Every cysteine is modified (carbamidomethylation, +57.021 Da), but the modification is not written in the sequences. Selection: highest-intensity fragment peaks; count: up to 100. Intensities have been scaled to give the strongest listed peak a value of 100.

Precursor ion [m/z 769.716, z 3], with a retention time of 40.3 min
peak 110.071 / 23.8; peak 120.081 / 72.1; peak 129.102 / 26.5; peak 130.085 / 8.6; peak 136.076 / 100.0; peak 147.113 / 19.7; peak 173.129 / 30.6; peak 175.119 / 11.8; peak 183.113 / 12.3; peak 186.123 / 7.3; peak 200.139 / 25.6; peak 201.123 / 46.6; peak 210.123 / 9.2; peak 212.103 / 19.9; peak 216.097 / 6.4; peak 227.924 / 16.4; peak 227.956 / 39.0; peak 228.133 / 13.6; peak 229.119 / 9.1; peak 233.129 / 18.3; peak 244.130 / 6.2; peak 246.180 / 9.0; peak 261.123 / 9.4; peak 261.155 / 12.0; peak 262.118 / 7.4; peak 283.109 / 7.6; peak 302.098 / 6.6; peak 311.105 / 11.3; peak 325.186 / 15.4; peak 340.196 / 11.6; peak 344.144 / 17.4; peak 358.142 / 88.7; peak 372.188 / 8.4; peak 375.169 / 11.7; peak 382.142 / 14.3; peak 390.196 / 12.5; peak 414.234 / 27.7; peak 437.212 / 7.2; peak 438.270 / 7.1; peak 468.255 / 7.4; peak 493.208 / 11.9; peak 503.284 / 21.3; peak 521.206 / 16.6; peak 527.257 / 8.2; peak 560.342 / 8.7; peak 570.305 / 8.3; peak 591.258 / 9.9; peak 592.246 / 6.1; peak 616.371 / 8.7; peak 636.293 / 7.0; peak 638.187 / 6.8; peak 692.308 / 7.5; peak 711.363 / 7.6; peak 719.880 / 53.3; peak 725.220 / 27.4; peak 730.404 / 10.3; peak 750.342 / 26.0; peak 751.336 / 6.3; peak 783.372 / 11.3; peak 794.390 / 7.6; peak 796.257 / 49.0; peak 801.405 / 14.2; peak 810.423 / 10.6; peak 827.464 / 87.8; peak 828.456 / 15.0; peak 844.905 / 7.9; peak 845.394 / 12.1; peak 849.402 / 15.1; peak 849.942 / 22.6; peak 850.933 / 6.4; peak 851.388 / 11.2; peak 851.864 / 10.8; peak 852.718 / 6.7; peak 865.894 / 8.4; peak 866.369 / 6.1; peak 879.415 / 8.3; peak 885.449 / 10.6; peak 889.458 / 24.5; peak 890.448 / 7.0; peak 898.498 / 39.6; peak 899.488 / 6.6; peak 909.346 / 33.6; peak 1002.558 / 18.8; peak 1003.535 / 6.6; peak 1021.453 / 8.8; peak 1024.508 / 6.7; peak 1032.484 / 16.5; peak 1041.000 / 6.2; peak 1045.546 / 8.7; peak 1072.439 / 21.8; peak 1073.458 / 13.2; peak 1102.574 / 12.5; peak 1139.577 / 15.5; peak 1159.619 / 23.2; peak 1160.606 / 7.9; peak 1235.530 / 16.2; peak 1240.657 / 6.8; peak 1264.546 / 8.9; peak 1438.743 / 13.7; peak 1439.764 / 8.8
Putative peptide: QVM[Oxidation]YAPYPTTHIDVDVNTVK
How sure: 0.99
Other possibilities: nothing close
Formula: C103H159N25O33S | Calculated monoisotopic mass: 2306.1253 Da | Intensity explained: 36% | Residues whose order the peaks leave open: Q1-V2, P8-T9, D13-D15, V16-T18
Peak annotations:
136.076 immonium Y
358.142 b3-NH3
719.880 y13^2
414.234 internal VNTV
129.102 y1-H2O
200.139 a2
889.458 y8
110.071 immonium H
849.942 y15^2
147.113 y1
1002.558 y9
521.206 b4-NH3
382.142 internal M[Oxidation]YA
801.405 y14^2
1438.743 y13
228.133 b2
375.169 b3
851.388 b7-H2O
885.449 y16^2
591.258 b5-H2O
210.123 b2-H2O
246.180 y2
560.342 y5
130.085 y1-NH3
865.894 b15-NH3^2
570.305 y10^2
711.363 y13-NH3^2
437.212 internal PTTH
1240.657 y11
592.246 b5-NH3
Apparently also in the isolation window: YGKDATNVGDEGGFAPNILENK [z=3] - y2 261.155, y3 390.196, y4 503.284, b6 636.293, y6 730.404, b7 750.342, y7 827.464, b8 849.402, y8 898.498, b10 1021.453, b13 1264.546

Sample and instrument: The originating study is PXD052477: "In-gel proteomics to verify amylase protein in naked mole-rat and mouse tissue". Organisms in this study: Mus musculus and Heterocephalus glaber. The sample: extract: in-gel tryptic digest. Digestion was done with trypsin. The instrument was Orbitrap Exploris 480, and the fragmentation method was HCD.